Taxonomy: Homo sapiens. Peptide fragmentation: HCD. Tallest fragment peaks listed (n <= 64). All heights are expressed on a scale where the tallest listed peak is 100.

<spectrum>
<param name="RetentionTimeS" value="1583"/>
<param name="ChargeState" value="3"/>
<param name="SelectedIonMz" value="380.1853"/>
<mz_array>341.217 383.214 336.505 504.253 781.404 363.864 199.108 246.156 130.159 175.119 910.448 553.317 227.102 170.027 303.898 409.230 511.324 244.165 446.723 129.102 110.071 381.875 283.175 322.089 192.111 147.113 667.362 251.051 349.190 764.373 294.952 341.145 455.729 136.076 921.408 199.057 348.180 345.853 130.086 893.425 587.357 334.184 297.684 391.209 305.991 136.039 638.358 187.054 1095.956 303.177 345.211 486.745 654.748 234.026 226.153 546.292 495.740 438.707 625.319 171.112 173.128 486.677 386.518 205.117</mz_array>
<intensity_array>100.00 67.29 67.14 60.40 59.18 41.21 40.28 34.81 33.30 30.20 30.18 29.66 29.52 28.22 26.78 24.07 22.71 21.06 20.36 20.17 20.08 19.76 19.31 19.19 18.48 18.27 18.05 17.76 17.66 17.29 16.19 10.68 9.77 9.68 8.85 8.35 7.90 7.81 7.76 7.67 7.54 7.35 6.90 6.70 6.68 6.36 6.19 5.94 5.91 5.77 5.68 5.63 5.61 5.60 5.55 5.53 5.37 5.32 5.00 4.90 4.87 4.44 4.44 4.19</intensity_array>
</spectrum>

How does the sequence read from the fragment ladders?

In neutral form, the 3+ precursor at m/z 380.1853 has a mass of 1137.534 Da.

y series read C-terminus first; origin at water plus a proton (19.018):
y1 175.119: +156.101 = R
y2 246.156: +71.037 = A
y3 383.214: +137.058 = H
y5 553.317: +170.103 = a gap that could be A + V, or G + L/I
y6 667.362: +114.045 = N
y7 781.404: +114.042 = N
y8 910.448: +129.044 = E
Going from the last y ion to the whole peptide (MH+): 228.09 = a gap that could be D + L/I, or E + V, or M + P, or N + N

That gives [gap 228.09]ENN[gap 170.103]HAR; these steps do not settle the rest.

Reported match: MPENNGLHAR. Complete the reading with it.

The gap of 228.09 is MP, calculated 228.093.
The gap of 170.103 is GL, calculated 170.106.
Peptide mass: 1137.535 Da (calculated).

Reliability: confident, 99%
Identified fragments: [(175.119, "y1"), (246.156, "y2"), (383.214, "y3"), (192.111, "y3++"), (553.317, "y5"), (667.362, "y6"), (334.184, "y6++"), (781.404, "y7"), (391.209, "y7++"), (910.448, "y8"), (455.729, "y8++"), (504.253, "y9++"), (336.505, "y9+++"), (764.373, "y7-NH3"), (893.425, "y8-NH3"), (446.723, "y8-H2O++"), (495.740, "y9-NH3++"), (341.145, "int(PEN)"), (110.071, "Imm-H")]